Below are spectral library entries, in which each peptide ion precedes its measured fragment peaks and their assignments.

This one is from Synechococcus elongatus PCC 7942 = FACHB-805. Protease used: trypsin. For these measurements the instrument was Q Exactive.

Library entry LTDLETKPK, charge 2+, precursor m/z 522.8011
125.107 11
128.082 8
129.066 13
129.102 100 y1-H2O+
133.043 16
142.123 40
147.113 18 y1+
152.107 24
169.133 10
175.119 31
187.144 63 a2+
189.087 10 TD-CO internal
197.128 16 b2-H2O+
201.123 24 DL-CO internal
215.139 28 b2+
217.082 16 TD internal
226.155 16 y2-H2O+
229.118 21 DL internal
230.150 52 TK internal
239.113 10
240.097 9
243.133 12 LE internal
244.165 55 y2+
260.197 8
290.080 8
312.155 20 b3-H2O+
330.165 23 b3+
358.160 10 DLE internal
372.260 17 y3+
459.208 19 TDLE internal
473.307 22 y4+
500.282 37
514.234 13
584.340 12 y5-H2O+
602.351 22 y5+
629.321 8
715.432 21 y6+
789.356 14
830.461 37 y7+
931.508 20 y8+
Confidence in the match: high, 99%